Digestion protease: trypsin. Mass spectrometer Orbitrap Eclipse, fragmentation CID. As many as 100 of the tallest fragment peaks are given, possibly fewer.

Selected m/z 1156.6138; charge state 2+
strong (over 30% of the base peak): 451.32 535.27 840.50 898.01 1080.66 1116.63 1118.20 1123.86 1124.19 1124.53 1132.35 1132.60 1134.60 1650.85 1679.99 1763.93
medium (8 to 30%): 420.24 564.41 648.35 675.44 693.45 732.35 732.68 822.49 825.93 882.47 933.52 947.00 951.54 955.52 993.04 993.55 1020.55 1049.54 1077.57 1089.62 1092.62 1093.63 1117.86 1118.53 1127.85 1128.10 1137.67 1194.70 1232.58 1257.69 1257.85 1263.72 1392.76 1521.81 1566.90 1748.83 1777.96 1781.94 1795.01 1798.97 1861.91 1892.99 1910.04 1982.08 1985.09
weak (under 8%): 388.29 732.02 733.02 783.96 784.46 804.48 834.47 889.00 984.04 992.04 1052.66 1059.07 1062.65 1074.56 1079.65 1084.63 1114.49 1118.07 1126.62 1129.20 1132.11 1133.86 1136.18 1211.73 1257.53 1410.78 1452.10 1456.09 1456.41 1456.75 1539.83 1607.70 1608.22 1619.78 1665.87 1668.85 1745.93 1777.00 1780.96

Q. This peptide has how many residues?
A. It contains 12 residues.

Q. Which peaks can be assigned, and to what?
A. b1 = 420.24, y1 = 451.32, b2 = 535.27, y2 = 564.41, b3 = 648.35, y3-18 = 675.44, y3 = 693.45, y9-98^2 = 783.96, y9-98^2 isotope = 784.46, y4-18 = 804.48, y4 = 822.49, b10-98^2 = 825.93, y10-98^2 = 840.50, b11-98^2 = 882.47, y11-98^2 = 898.01, y5-18 = 933.52, y11^2 = 947.00, y5 = 951.54, y6-98 = 1020.55, a4 = 1052.66, b4-18 = 1062.65, y7-98 = 1077.57, b4 = 1080.66, y6 = 1118.53, y8-98 = 1134.60, b5 = 1137.67, b6 = 1194.70, y8 = 1232.58, b7-98 = 1263.72, b8-98 = 1392.76, b9-98 = 1521.81, y9-98 = 1566.90, b9 = 1619.78, b10-98 = 1650.85, y10-98 = 1679.99, b10 = 1748.83, b11-98 = 1763.93, y10 = 1777.96, y11-98 = 1795.01, b11 = 1861.91, y11 = 1892.99

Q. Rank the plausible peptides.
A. (tmtpro)-DDIK(tmtpro)GGS(ph)EEEIK(tmtpro), probability 99%